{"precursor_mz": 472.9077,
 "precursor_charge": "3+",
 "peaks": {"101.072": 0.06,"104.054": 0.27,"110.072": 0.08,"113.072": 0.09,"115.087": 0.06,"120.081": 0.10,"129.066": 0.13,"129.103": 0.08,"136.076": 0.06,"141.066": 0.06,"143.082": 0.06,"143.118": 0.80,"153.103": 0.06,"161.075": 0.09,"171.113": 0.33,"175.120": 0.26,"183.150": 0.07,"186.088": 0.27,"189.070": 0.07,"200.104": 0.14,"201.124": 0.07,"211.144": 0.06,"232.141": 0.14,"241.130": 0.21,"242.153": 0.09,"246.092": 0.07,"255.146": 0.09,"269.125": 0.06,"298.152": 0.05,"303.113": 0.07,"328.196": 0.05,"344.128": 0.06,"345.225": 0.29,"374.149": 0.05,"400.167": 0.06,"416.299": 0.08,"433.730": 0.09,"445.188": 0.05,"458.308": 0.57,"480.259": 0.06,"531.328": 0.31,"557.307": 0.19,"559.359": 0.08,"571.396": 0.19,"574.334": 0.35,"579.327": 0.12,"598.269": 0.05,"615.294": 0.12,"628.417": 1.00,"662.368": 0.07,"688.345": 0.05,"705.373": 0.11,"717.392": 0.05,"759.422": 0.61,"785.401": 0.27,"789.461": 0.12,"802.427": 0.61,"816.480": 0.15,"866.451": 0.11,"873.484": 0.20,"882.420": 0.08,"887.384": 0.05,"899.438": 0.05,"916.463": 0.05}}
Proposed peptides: {"AVAAGMNPMDLK[Carbamyl]R": 0.90}
Modifications: carbamylation on K12; Elemental formula: C58H101N19O18S2; Matched intensity: 39%; Cleavages seen: 7 of 12; Residues whose order the peaks leave open: A1-V2, A4-M6, D10-K12
Matched peaks: 175.120 = y1, 574.334 = y4, 705.373 = y5, 802.427 = y6, 916.463 = y7, 171.113 = b2, 242.153 = b3, 615.294 = b7, 557.307 = y4-NH3, 688.345 = y5-NH3, 785.401 = y6-NH3, 899.438 = y7-NH3, 153.103 = b2-H2O, 598.269 = b7-NH3, 143.118 = a2, 200.104 = internal AAG, 303.113 = internal GMN, 344.128 = internal PMD, 374.149 = internal AGMN, 400.167 = internal GMNP, 104.054 = imm. M

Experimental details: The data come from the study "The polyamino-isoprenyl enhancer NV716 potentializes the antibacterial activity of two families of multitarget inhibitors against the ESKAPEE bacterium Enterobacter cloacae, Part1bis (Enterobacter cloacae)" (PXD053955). The analysed material came from Enterobacter cloacae. Conditions of this sample: strain: ATCC 23355; material: cell lysate; extract: streptavidin enrichment of click-labelled proteins. The protein sample was treated with trypsin for digestion. Analysis was carried out on Q Exactive Plus. Multiply charged fragments may be listed at their singly charged m/z, since the data were charge-deconvoluted.